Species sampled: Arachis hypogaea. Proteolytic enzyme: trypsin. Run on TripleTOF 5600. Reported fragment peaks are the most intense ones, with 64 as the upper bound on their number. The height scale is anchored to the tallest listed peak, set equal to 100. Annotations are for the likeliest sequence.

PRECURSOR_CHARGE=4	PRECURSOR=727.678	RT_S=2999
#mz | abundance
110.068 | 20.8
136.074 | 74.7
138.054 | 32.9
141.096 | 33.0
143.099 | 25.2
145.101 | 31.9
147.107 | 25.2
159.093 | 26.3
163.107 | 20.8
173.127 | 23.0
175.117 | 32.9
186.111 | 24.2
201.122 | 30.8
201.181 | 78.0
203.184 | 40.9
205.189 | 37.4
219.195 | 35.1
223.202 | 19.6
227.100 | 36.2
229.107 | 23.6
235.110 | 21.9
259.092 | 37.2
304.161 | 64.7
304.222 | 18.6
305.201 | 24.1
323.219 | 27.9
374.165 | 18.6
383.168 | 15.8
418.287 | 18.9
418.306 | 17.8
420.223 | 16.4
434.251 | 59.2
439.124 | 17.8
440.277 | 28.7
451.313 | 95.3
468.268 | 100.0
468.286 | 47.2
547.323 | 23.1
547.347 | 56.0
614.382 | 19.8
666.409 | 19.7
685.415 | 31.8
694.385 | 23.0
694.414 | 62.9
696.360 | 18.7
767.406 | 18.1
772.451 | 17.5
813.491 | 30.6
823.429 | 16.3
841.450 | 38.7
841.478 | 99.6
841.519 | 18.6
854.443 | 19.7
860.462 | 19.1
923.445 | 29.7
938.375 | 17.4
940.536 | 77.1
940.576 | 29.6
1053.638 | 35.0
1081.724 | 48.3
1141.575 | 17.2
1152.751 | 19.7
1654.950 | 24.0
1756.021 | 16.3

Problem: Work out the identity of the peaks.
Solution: 451.313 (y1 +K[iTRAQ8plex]) | 1081.724 (y4 +PTK[iTRAQ8plex]) | 1152.751 (y5 +A) | 1654.950 (y9) | 1756.021 (y10 +T) | 434.251 (b1 +[iTRAQ8plex]-E) | 547.347 (b2 +L) | 694.414 (b3 +F) | 841.478 (b4 +F) | 940.536 (b5 +V) | 1053.638 (b6 +L) | 666.409 (a3)

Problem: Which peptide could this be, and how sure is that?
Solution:
1) [iTRAQ8plex]-ELFFVLVTPEFEAPTK[iTRAQ8plex]K[iTRAQ8plex] 99%